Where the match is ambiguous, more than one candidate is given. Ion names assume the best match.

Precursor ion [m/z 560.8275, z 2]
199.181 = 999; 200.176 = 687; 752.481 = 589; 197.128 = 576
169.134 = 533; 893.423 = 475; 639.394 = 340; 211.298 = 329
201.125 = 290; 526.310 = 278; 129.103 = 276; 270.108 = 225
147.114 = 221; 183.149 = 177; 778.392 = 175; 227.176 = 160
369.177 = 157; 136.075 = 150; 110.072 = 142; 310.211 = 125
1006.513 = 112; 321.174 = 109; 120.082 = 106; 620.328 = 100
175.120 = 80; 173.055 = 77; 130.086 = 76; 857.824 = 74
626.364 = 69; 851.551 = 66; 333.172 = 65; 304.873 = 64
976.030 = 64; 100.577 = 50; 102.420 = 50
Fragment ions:
110.072 immonium H
173.055 b2
175.120 y1
270.108 b3
310.211 PVI internal
369.177 b4
526.310 y4
639.394 y5
752.481 y6
851.551 y7
Ranked matches:
1. GDPVIIHTLR (99%)
Molecular formula: C50H85N15O14 | Monoisotopic mass: 1119.6400 Da | Precursor error: +0.4 ppm | Explained intensity: 26% | Cleavages seen: 6 of 9 | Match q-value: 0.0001 | Organism: Bacillus subtilis | Precursor neutral mass: 1119.640 Da | Order not fixed by the main ion series: G1-D2, H7-L9

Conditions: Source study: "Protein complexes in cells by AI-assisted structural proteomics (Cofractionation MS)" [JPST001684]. The analysed material came from Bacillus subtilis subsp. subtilis str. 168. The sample: strain: 168. Digestion enzyme: trypsin. MS/MS acquired on Q Exactive.